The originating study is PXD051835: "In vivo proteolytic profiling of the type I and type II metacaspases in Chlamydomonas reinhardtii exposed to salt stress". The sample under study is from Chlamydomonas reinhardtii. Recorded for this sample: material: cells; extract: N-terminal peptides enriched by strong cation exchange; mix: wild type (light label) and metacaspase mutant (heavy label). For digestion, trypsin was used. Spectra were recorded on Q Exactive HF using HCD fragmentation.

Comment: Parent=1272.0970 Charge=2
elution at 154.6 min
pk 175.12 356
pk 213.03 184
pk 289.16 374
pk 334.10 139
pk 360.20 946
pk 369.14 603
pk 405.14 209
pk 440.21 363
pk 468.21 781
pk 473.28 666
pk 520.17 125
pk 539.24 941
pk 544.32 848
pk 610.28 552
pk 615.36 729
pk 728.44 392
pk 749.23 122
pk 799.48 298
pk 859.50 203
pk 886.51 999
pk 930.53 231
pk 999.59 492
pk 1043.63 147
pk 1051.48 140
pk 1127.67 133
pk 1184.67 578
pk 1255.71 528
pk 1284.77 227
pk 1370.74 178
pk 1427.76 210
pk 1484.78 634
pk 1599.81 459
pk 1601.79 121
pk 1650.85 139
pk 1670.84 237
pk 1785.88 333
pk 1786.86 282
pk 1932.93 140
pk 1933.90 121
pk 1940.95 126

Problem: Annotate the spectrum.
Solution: {"y1 +R": 175.12, "y2 +N": 289.16, "y3 +A": 360.20, "y4 +L": 473.28, "y5 +A": 544.32, "y6 +A": 615.36, "y7 +L": 728.44, "y8 +A": 799.48, "y9 +S": 886.51, "y10 +I": 999.59, "y12 +GQ": 1184.67, "y13 +A": 1255.71, "y14 +D": 1370.74, "y15 +G": 1427.76, "y16 +G": 1484.78, "y17 +D": 1599.81, "y18 +A": 1670.84, "y19 +D": 1785.88, "b4-NH3": 369.14, "b5-NH3": 468.21, "b6-NH3": 539.24, "b7-NH3": 610.28}

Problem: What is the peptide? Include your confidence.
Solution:
1) QAADVAAMDADGGDAGQISALAALANR (0.90)